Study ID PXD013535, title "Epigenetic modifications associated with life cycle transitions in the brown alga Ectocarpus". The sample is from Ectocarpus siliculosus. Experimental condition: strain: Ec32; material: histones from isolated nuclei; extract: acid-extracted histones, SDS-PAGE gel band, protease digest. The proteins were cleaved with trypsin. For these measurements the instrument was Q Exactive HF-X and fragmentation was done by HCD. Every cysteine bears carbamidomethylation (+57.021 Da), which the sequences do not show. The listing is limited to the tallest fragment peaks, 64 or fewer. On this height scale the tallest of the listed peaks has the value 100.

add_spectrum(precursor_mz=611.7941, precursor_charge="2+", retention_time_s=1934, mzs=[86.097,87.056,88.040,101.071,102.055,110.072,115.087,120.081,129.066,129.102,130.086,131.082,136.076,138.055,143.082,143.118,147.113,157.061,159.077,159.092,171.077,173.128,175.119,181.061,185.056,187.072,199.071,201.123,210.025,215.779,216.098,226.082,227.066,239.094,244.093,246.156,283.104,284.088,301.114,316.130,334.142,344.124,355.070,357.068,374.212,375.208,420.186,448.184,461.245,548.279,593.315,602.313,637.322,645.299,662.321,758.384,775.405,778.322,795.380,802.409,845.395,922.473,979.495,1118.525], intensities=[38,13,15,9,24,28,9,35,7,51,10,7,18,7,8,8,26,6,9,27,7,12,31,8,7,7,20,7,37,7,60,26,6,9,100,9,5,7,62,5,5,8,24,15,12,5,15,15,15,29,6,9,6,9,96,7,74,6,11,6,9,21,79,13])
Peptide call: NEGFINSSQAR
Match confidence: 99%
Mods: none | Precursor error: -0.1 ppm | Protein's organism: Ectocarpus siliculosus | Measured neutral mass: 1221.574 Da | Residues the ladder does not order: N1-E2
Peaks accounted for: imm. L/I 86.097; a1+ 87.056; imm. Q 101.071; imm. E 102.055; imm. F 120.081; EG-CO internal 159.077; y1+ 175.119; EG internal 187.072; a2+ 216.098; b2-H2O+ 226.082; b2-NH3+ 227.066; b2+ 244.093; y2+ 246.156; b3-H2O+ 283.104; b3-NH3+ 284.088; b3+ 301.114; EGF-H2O internal 316.130; EGF internal 334.142; y3+ 374.212; a4+ 420.186; b4+ 448.184; y4+ 461.245; y5+ 548.279; y6-NH3+ 645.299; y6+ 662.321; y7-NH3+ 758.384; y7+ 775.405; y8+ 922.473; y9+ 979.495